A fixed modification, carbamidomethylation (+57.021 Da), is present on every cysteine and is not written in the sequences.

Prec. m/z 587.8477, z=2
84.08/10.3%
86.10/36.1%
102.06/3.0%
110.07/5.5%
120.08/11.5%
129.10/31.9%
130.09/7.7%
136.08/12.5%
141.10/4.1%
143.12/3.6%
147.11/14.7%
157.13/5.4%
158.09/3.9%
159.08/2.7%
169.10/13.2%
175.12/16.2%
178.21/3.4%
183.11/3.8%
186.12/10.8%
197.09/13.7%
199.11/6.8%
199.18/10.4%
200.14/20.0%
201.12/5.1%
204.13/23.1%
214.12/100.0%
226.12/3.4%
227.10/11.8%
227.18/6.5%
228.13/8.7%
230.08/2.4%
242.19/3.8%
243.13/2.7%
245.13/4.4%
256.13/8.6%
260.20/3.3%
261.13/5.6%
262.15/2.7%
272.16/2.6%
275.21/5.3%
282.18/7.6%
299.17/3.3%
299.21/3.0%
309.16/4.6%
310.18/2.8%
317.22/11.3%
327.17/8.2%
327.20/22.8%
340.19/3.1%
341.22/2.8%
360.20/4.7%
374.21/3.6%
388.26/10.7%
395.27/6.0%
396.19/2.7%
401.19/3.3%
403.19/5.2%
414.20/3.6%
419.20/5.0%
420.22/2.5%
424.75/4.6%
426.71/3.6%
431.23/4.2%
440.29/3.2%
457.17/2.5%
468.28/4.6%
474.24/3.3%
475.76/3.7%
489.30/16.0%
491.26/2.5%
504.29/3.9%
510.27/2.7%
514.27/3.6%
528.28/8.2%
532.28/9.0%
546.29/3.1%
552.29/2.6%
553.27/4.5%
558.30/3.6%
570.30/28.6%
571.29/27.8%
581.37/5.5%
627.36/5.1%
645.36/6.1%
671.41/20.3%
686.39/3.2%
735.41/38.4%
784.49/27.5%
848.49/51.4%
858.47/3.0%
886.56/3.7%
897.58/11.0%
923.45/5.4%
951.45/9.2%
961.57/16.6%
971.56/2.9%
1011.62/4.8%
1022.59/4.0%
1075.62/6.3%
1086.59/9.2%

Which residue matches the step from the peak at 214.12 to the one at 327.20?
Subtraction gives 113.08, which matches the residue mass of leucine or isoleucine (L/I) (113.08).

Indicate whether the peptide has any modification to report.
Yes, list oxidation on M5.

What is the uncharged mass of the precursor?
Neutral mass = 2 × (m/z − 1.00728) = 1173.681 Da.

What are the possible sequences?
1. VNILM[Oxidation]VTAIGK (very high)

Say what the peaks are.
y1 (147.11) | y2 (204.13) | y3 (317.22) | y4 (388.26) | y5 (489.30) | y7 (735.41) | y8 (848.49) | y8++ (424.75) | y9 (961.57) | y10 (1075.62) | b2 (214.12) | b3 (327.20) | b4 (440.29) | b6 (686.39) | b8 (858.47) | b9 (971.56) | y1-H2O (129.10) | y1-NH3 (130.09) | y7-CH4SO (671.41) | y8-CH4SO (784.49) | y9-CH4SO (897.58) | y10-CH4SO (1011.62) | b2-NH3 (197.09) | b3-NH3 (310.18) | b5-NH3 (570.30) | a2 (186.12) | a3 (299.21) | internal-VT-H2O (183.11) | internal-IL-CO (199.18) | internal-NI-CO (200.14) | internal-VT (201.12) | internal-IL (227.18) | internal-NI (228.13) | internal-LM[Oxidation] (261.13) | internal-VTA (272.16) | internal-NIL (341.22) | internal-LM[Oxidation]V (360.20) | internal-ILM[Oxidation] (374.21) | internal-M[Oxidation]VTA (419.20) | imm(K-NH3) (84.08) | imm(L/I) (86.10)